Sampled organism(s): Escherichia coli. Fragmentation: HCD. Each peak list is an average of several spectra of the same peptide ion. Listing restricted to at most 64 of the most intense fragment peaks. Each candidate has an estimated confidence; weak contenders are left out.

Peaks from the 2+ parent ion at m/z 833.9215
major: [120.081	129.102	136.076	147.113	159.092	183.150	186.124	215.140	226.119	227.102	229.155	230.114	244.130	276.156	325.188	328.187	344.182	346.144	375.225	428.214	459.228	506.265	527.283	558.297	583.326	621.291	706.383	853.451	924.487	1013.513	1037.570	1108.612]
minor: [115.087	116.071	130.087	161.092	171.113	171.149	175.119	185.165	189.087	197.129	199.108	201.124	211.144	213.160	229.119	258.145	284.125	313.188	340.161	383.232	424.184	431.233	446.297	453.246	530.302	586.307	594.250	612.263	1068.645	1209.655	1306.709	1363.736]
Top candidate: TSDGPTAIAFMESLVK
P(correct): 99%
Other contenders: n/a
Modifications: none
Share of listed intensity explained: 32%
Backbone bonds with an ion: 11 of 15
Order taken from the database: T1-S2, M11-E12, S13-V15
Peak labels:
y8 924.49
y9 1037.57
y2-NH3 229.16
y7 853.45
imm(F) 120.08
y10 1108.61
y1 147.11
y6 706.38
y1-H2O 129.10
internal PTAI 383.23
y4 446.30
y12 1306.71
a2 161.09
b2 189.09
b7-H2O 612.26
y1-NH3 130.09
y13 1363.74
y11 1209.66